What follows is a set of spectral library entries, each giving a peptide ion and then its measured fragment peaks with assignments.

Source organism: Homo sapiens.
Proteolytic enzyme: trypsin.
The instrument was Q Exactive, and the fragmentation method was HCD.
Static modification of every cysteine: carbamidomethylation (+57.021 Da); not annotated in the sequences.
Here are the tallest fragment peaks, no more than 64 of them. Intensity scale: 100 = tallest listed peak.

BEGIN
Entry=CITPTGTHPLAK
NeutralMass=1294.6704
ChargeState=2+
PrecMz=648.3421
idx	m/z	norm. int. [%]	Annotation
1	110.072	12	H immonium
2	116.017	3
3	129.103	8	y1-H2O
4	130.087	4	y1-NH3
5	133.044	15	a1
6	147.113	6	y1
7	155.119	8
8	156.077	1
9	159.093	1
10	161.038	12
11	162.104	4
12	171.114	4	internal TP-CO
13	181.098	1	internal TP-H2O
14	183.114	5
15	183.150	5	internal PL-CO
16	190.098	3
17	199.108	4	internal TP
18	200.140	3	y2-H2O
19	201.106	9
20	211.145	6	internal PL
21	215.140	5	internal IT
22	218.151	9	y2
23	228.117	5
24	229.101	9
25	235.120	4	internal HP
26	239.115	1	internal TH
27	246.128	100	a2
28	257.096	1
29	274.123	19	b2
30	282.182	5	internal PLA
31	296.138	1	internal GTH
32	330.194	4
33	331.236	3	y3
34	339.168	4
35	357.159	5	b3-H2O
36	358.143	8
37	375.171	15	b3
38	403.732	1	y8-H2O²⁺
39	410.279	1	y4-H2O
40	428.289	25	y4
41	448.233	2
42	458.220	2
43	461.265	4	y9²⁺
44	466.245	5
45	476.227	4
46	494.238	11	internal PTGTH
47	547.335	5
48	559.264	1
49	565.348	3	y5
50	567.292	3
51	577.271	6
52	595.285	3
53	676.381	1
54	704.377	1
55	723.418	5	y7
56	775.409	3
57	793.421	2
58	824.466	8	y8
59	825.459	2
60	903.506	3	y9-H2O
61	921.519	21	y9
62	978.535	1
63	1004.554	1	y10-H2O
64	1022.568	8	y10
END
Confidence: 99%

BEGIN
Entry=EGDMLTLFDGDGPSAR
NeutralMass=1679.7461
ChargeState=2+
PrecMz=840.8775
idx	m/z	norm. int. [%]	Annotation
1	101.072	3
2	102.056	7	a1
3	104.054	8	M immonium
4	110.072	2
5	120.081	15	F immonium
6	129.103	12
7	130.086	2
8	136.076	11
9	141.067	2
10	147.114	8
11	158.093	2	y1-NH3
12	161.038	2
13	169.061	3	b2-H2O
14	169.134	3
15	173.129	3
16	175.120	16	y1
17	183.150	3
18	186.124	3
19	187.145	6	internal LT-CO
20	197.129	6	internal LT-H2O
21	198.088	3
22	201.124	4
23	211.144	3
24	212.103	2
25	213.088	3
26	215.140	10	internal LT
27	217.138	9	internal ML-CO
28	219.080	2
29	226.118	3
30	231.098	7
31	234.146	4
32	242.116	2	internal GPS
33	243.134	3
34	245.132	4	internal ML
35	256.094	3
36	258.110	2
37	276.048	2
38	277.120	2
39	284.089	32	b3-H2O
40	302.099	37	b3
41	304.043	3
42	328.169	4
43	339.132	23
44	339.205	3
45	341.093	3
46	357.142	10	internal DGPS
47	370.162	16
48	385.132	2
49	415.131	7	b4-H2O
50	460.216	2
51	470.234	9	y5-NH3
52	487.264	100	y5
53	516.173	2
54	518.228	2
55	611.249	8
56	629.264	7	b6-H2O
57	659.311	35	y7
58	685.425	4
59	770.362	2
60	774.336	16	y8
61	921.410	31	y9
62	1034.495	17	y10
63	1135.541	28	y11
64	1248.635	3	y12
END
Confidence: 99%

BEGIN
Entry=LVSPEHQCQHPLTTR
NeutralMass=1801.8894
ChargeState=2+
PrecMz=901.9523
idx	m/z	norm. int. [%]	Annotation
1	110.072	80	H immonium
2	129.103	9
3	138.067	6
4	155.093	6
5	157.098	7	internal SP-CO
6	158.790	5
7	162.724	4
8	175.119	31	y1
9	178.135	4
10	183.151	4	internal PL-CO
11	185.093	9	internal SP
12	185.151	4
13	185.165	36	a2
14	211.143	5	internal PL
15	213.161	18	b2
16	249.099	8	internal EH-H2O
17	266.126	20	internal HQ
18	267.109	6	internal EH
19	276.168	9	y2
20	296.125	6	internal SPE-H2O
21	306.736	4
22	314.135	6	internal SPE
23	364.163	8	internal PEH
24	377.215	17	y3
25	381.191	5
26	468.222	5
27	490.298	4	y4
28	561.771	5	y9-H2O²⁺
29	562.276	7	y9-NH3²⁺
30	587.354	100	y5
31	589.371	5
32	621.801	5
33	639.313	27	y10²⁺
34	640.306	6
35	706.404	5	y6-H2O
36	724.408	37	y6
37	752.360	22	y12²⁺
38	795.876	23	y13²⁺
39	852.470	10	y7
40	1012.504	41	y8
41	1123.542	19	y9-NH3
42	1140.554	31	y9
43	1142.574	6
44	1277.609	10	y10
45	1362.639	5
46	1406.665	6	y11
47	1504.706	7
END
Confidence: 99%

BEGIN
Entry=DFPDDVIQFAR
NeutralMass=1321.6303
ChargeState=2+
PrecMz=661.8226
idx	m/z	norm. int. [%]	Annotation
1	101.072	11	Q immonium
2	102.056	6
3	116.071	6
4	120.081	93	F immonium
5	121.159	5
6	129.103	20
7	130.050	6
8	130.066	42
9	136.076	10
10	141.102	8
11	147.113	11
12	153.209	5
13	159.092	8
14	169.097	7
15	169.135	7
16	170.061	7
17	172.076	7
18	173.128	6
19	175.088	23
20	175.120	51	y1
21	185.093	25	internal PD-CO
22	213.088	29	internal PD
23	217.099	7
24	235.109	100	a2
25	240.098	9
26	242.150	10	internal IQ
27	246.157	10	y2
28	248.629	6
29	256.129	9
30	263.103	6	b2
31	300.016	6
32	328.115	95	internal PDD
33	337.971	5
34	341.221	7	internal VIQ
35	347.173	6	internal QFA
36	376.197	10	y3-NH3
37	393.226	22	y3
38	399.190	31
39	413.581	6
40	427.183	35	internal PDDV
41	427.235	6
42	479.273	6
43	486.254	9
44	504.265	8
45	521.286	56	y4
46	634.369	90	y5
47	733.433	53	y6
48	762.358	6
49	777.348	6
50	848.465	63	y7
51	963.492	71	y8
52	1060.547	45	y9
53	1095.095	6
54	1292.785	6
END
Confidence: 99%